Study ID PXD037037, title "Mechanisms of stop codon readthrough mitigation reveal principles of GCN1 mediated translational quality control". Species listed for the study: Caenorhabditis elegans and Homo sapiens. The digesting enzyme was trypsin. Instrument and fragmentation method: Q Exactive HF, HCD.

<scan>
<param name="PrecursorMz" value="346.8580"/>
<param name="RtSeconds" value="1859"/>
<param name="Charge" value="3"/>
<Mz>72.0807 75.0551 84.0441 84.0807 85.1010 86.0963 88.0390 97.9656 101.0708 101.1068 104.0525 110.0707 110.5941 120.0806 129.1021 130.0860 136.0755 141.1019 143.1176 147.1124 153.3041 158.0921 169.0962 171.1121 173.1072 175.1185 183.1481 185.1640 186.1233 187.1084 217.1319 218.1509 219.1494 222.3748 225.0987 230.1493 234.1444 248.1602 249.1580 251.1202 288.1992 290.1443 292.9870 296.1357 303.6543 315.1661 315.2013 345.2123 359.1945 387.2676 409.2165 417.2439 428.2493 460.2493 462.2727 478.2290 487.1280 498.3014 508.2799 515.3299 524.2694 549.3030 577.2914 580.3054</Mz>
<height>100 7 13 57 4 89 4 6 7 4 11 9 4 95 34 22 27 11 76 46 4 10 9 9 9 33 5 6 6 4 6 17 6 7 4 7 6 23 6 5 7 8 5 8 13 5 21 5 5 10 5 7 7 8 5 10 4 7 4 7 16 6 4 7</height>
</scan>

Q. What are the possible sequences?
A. KGEYVFPAK
Confidence in the match: confident, 99%

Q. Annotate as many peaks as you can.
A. 72.0807 is V immonium, 84.0441 is E-H2O immonium, 84.0807 is K-NH3 immonium, 101.1068 is a1, 120.0806 is F immonium, 129.1021 is y1-H2O, 130.0860 is y1-NH3, 136.0755 is Y immonium, 147.1124 is y1, 169.0962 is b2-NH3, 186.1233 is b2, 218.1509 is y2, 315.1661 is b3, 315.2013 is y3, 462.2727 is y4, 478.2290 is b4, 549.3030 is a5, 577.2914 is b5

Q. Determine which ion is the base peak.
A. It is V immonium at m/z 72.0807: the immonium ion of valine.

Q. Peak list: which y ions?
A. y1, y2, y3 and y4.